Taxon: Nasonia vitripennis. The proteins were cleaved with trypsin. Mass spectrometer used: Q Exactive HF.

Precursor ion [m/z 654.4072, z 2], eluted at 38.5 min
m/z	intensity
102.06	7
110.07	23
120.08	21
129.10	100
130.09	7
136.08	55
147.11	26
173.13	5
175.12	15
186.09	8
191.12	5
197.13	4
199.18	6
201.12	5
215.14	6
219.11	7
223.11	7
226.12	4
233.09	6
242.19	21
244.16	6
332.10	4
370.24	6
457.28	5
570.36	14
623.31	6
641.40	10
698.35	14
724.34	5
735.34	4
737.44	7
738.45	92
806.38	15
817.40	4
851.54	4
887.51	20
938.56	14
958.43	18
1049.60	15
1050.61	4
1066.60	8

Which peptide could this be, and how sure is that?
LKQSLPPGLQVK (confident)

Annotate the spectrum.
129.10 is y1-H2O, 738.45 is y7, 147.11 is y1, 242.19 is b2, 1049.60 is y10-NH3, 570.36 is b5, 938.56 is y9, 641.40 is y6, 130.09 is y1-NH3, 370.24 is b3, 457.28 is b4, 851.54 is y8

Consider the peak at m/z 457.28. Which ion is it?
The identity of the m/z 457.28 peak is b4: the first 4 residues (LKQS), charge 1+.

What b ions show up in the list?
b2, b3, b4 and b5.